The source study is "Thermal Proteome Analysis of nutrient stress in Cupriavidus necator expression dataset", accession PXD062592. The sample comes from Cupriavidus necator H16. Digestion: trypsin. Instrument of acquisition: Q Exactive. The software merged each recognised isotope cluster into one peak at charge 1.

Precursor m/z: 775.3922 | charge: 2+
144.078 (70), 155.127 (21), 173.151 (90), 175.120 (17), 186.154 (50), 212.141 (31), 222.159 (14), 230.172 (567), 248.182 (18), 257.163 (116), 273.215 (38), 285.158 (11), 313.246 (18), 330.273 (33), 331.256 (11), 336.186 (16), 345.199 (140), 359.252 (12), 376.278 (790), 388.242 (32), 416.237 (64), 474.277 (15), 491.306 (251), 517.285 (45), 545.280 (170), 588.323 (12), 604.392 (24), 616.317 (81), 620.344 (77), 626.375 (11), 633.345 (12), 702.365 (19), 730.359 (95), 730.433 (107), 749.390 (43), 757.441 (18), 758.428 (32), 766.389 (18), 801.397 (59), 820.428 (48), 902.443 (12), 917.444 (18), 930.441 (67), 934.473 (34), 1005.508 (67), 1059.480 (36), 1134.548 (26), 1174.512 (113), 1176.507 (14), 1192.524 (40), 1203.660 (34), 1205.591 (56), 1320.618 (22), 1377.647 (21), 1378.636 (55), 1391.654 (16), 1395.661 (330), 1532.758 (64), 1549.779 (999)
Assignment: (tmt)-DAEANAEEDK(tmt)
Assignment confidence: near certain
Modified residues: a TMT 6/10/11-plex tag on the N-terminus and a TMT 6/10/11-plex tag on K10
Precursor error: +1.6 ppm
Explained intensity: 75%
Bond coverage: 9 of 9
Protein's organism: Cupriavidus necator
Neutral mass: 1548.770 Da
Order taken from the database: none
Fragment assignments:
whole tag: 230.172
b1: 345.199
y1-NH3: 359.252
y1: 376.278
a2: 388.242
b2: 416.237
y2-NH3: 474.277
y2: 491.306
a3: 517.285
b3: 545.280
a4: 588.323
b4: 616.317
y3: 620.344
a5: 702.365
b5: 730.359
y4: 749.390
precursor-H2O++: 766.389
b6: 801.397
y5: 820.428
a7: 902.443
y6-NH3: 917.444
b7: 930.441
y6: 934.473
y7: 1005.508
b8: 1059.480
y8: 1134.548
b9: 1174.512
y9: 1205.591
precursor: 1549.779